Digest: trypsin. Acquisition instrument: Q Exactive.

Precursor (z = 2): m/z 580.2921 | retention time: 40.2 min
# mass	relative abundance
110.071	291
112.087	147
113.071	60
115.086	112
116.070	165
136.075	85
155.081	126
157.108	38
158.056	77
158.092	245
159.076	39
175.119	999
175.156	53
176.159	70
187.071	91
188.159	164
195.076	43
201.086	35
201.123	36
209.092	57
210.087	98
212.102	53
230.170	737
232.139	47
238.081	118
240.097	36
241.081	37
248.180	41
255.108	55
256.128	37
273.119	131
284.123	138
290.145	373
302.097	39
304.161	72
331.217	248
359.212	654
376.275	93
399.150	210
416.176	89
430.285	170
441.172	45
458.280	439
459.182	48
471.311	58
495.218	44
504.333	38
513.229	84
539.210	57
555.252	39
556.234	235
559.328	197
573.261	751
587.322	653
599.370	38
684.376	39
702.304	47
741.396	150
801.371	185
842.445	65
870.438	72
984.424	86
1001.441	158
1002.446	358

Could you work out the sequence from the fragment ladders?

Precursor m/z 580.2921 at 2+ works out to 1158.570 Da neutral mass.

Series: y; read from: C-terminus; start: water plus a proton (19.018):
y1 175.119: +156.101 = R
y2 290.145: +115.026 = D
y ion 573.261: +283.116 = a gap that could be P + W
y ion 702.304: +129.043 = E
y ion 801.371: +99.067 = V
Last y ion to MH+: 358.21 = E with the terminal +229.16

Take a proton (1.007) as the start and read the b series from the N-terminus:
b1 359.212: +358.205 = E with the terminal +229.16
b2 458.280: +99.068 = V
b3 587.322: +129.042 = E
b4 684.376: +97.054 = P
b5 741.396: +57.020 = G
b6 870.438: +129.042 = E
Whole peptide (MH+, less water) minus the last b ion: 271.13 = a gap that could be D + R

The peptide matched here is (+229.16)-EVEPGEDR; its mass is calculated as 1158.572 Da.

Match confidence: 99%
What each peak is:
* 112.087 = R-NH3 immonium
* 155.081 = int PG
* 157.108 = y1-H2O
* 158.092 = y1-NH3
* 159.076 = int GE-CO
* 175.119 = y1
* 187.071 = int GE
* 230.170 = cleaved tag
* 273.119 = y2-NH3
* 284.123 = int EPG
* 290.145 = y2
* 302.097 = int GED
* 331.217 = a1
* 359.212 = b1
* 399.150 = int PGED
* 430.285 = a2
* 458.280 = b2
* 459.182 = y4-NH3
* 555.252 = y5-H2O
* 556.234 = y5-NH3
* 559.328 = a3
* 573.261 = y5
* 587.322 = b3
* 684.376 = b4
* 702.304 = y6
* 741.396 = b5
* 801.371 = y7
* 842.445 = a6
* 870.438 = b6